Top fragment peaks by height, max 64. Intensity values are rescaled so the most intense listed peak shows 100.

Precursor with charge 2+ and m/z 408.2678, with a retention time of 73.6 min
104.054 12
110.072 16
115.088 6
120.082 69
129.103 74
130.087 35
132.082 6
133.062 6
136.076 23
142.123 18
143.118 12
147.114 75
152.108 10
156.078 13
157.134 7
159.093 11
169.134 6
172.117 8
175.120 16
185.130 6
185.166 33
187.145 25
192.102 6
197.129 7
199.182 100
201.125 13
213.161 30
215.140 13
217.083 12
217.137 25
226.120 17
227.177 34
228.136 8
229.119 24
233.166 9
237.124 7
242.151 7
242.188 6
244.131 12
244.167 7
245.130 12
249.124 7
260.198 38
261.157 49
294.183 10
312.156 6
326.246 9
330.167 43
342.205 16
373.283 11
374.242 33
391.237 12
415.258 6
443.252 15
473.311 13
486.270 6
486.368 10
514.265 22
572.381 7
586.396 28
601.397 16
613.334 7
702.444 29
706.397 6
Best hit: LTDLLLK
Confidence: 99%
PTMs: none | Precursor mass error: +5.7 ppm | Bonds covered: 6 of 6 | Protein's organism: Candida albicans | Neutral mass: 814.521 Da | Residues whose order the peaks leave open: none
Interpreted peaks: y1 at 147.114 | y2 at 260.198 | y3 at 373.283 | y4 at 486.368 | y5 at 601.397 | y6 at 702.444 | b2 at 215.140 | b3 at 330.167 | b4 at 443.252 | y1-H2O at 129.103 | y1-NH3 at 130.087 | y2-H2O at 242.188 | b2-H2O at 197.129 | b3-H2O at 312.156 | a2 at 187.145 | a4 at 415.258 | DLL internal at 342.205

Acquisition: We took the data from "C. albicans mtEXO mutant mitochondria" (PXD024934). Material from Candida albicans was analysed. Isolated mitochondria; filter-aided sample preparation with trypsin digestion on 30 kDa spin filters; LC-MS/MS on an LTQ Orbitrap Elite. Recorded for this sample: material: isolated mitochondria; extract: FASP trypsin digest. Enzymatic digestion was performed using trypsin. The mass spectrometer used was LTQ Orbitrap Elite, with HCD as the fragmentation method.